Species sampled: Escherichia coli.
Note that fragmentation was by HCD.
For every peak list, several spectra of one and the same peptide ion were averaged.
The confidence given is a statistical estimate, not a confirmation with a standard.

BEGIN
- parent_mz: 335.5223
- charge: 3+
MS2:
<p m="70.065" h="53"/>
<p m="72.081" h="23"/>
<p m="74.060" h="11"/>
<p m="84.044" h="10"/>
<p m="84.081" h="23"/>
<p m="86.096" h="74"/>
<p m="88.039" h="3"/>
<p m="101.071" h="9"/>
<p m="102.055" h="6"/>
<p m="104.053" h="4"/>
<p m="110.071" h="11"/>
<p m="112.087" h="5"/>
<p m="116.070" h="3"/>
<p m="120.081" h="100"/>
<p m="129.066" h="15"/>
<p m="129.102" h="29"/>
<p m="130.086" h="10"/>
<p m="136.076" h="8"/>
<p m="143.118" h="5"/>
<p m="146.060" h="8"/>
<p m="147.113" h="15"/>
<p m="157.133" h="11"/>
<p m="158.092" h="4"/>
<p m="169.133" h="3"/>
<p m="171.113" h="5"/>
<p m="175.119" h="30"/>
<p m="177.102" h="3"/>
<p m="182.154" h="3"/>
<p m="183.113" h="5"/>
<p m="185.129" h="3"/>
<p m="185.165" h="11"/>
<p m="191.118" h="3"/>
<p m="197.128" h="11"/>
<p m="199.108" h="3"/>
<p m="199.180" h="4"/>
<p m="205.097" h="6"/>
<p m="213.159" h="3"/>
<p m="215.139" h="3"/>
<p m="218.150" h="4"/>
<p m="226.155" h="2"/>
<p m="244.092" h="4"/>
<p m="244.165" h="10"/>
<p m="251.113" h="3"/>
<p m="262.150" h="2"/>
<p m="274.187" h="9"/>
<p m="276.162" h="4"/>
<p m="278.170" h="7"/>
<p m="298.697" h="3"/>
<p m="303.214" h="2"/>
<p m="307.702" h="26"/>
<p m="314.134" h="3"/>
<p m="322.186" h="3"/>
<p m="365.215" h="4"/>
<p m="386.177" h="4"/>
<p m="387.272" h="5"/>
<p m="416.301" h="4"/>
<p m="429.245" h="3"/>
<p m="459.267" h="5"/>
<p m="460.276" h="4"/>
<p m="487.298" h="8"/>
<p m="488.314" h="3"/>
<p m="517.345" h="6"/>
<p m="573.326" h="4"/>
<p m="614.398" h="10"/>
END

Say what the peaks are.
- y1, 175.119
- y2, 303.214
- y3, 416.301
- y4, 517.345
- y5, 614.398
- y5^2, 307.702
- y6^2, 365.215
- y8^2, 429.245
- b2, 205.097
- y1-17, 158.092
- y5-18^2, 298.697
- a2, 177.102
- int. GA-28, 101.071
- int. GA, 129.066
- int. PT-28, 171.113
- int. TL-18, 197.128
- int. PT, 199.108
- int. TL, 215.139
- int. GAD, 244.092
- int. DPT, 314.134
- imm P, 70.065
- imm T, 74.060
- imm K-17, 84.081
- imm L/I, 86.096
- imm D, 88.039
- imm R-17, 112.087
- imm F, 120.081

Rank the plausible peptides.
FGADPTLKR
Conf.: firm